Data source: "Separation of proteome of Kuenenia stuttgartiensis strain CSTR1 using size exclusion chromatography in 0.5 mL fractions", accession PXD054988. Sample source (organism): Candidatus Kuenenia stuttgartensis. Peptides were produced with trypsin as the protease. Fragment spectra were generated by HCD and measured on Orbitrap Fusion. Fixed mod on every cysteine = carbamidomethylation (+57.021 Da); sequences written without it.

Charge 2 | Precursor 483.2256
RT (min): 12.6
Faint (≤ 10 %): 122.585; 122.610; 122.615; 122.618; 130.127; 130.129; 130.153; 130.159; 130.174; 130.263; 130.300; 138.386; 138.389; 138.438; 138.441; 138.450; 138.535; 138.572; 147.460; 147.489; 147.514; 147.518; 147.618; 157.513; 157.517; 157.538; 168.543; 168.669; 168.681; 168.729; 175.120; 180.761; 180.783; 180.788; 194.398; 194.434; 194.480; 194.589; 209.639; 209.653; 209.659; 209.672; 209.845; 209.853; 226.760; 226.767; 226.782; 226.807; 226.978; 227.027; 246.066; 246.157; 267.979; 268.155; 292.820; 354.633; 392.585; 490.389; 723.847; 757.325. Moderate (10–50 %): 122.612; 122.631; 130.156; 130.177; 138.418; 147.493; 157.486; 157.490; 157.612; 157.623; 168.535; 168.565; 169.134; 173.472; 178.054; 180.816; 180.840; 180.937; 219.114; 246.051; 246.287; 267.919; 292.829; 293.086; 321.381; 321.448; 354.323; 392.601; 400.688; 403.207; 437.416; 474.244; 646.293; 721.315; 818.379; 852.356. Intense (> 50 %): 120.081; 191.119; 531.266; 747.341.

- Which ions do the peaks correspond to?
  y1 +R (175.120) | y3 +NN (403.207) | y4 +A (474.244) | y5 +G (531.266) | y6 +D (646.293) | y7 +T (747.341) | y8 +A (818.379) | b2 +FA (219.114) | y8-H2O²⁺ (400.688) | a2 (191.119) | imm. F (120.081)

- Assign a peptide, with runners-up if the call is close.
  1) FATDGANNR (prob. 99%)

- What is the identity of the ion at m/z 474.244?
  m/z 474.244 is assigned as y4, that is, the last 4 residues (ANNR), charge 1+.